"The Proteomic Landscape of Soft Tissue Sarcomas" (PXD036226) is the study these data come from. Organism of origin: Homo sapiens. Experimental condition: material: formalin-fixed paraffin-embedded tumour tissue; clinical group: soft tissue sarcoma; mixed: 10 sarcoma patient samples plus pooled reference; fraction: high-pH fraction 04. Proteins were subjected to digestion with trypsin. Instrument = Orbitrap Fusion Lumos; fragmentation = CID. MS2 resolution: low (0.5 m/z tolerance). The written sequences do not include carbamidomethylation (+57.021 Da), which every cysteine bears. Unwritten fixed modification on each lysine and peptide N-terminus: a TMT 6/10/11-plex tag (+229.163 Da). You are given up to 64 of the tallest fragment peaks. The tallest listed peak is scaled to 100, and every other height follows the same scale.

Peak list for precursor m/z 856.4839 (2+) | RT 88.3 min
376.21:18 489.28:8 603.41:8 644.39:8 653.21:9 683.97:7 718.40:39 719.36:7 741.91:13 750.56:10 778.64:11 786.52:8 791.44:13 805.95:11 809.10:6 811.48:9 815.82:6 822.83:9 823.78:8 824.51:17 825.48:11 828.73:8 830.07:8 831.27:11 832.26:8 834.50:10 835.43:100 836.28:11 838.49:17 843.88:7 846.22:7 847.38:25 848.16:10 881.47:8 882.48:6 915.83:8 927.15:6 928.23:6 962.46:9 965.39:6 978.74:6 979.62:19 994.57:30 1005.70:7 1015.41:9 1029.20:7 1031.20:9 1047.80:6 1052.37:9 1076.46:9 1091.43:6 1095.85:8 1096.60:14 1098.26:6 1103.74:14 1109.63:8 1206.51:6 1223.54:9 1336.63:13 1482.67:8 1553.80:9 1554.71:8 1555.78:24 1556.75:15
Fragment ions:
  376.21 y1 +K
  489.28 y2 +L
  750.56 y4 +NF
  881.47 y5 +M
  994.57 y6 +L
  1109.63 y7 +D
  603.41 b5
  718.40 b6 +D
  831.27 b7 +L
  962.46 b8 +M
  1076.46 b9 +N
  1223.54 b10 +F
  1336.63 b11 +L
  1091.43 y7-18
  1206.51 b10-17
  847.38 prec-18^2
  719.36 b6 M+1
  882.48 y5 M+1
Top hit: GTGGTDLMNFLK, very strong
Modified residues: only the fixed ones
Chemical formula: C70[13C]8H128N16[15N]2O22S
Calculated mass: 1710.9380 Da
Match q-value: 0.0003
Protein: Indoleamine 2,3-dioxygenase 1 (IDO1, P14902)
Residues: 378-389
Residues whose order the peaks leave open: G1-T5